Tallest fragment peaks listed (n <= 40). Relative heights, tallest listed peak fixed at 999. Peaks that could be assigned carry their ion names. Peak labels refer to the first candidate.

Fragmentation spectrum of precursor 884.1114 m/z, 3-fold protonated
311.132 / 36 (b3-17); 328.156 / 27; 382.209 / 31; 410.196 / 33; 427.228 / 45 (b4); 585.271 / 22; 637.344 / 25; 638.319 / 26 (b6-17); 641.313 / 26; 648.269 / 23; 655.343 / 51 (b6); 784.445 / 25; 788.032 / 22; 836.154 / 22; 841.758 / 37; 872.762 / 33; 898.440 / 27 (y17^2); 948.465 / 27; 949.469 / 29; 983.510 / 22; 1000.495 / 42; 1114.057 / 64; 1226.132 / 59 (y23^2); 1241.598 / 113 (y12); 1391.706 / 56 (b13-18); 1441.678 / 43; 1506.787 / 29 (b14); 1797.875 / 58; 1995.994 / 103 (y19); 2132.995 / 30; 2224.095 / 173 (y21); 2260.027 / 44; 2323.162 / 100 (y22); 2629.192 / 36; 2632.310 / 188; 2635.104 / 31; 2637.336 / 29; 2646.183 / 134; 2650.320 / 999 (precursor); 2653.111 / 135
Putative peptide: QAQVN(+0.98)LTVVDKPDPPAGTPC(+57.02)ASDIR - 0.85
Formula: C112H184N32O40S
Explained intensity: 60%
Residues whose order the peaks leave open: Q1-A2, N5-L6, T7-V8, V9-D13, P15-R25

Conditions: Sample species: Homo sapiens. The protein sample was treated with trypsin for digestion. The instrument was timsTOF Pro. Fragment peaks have been charge-reduced to 1+ wherever their charge could be determined.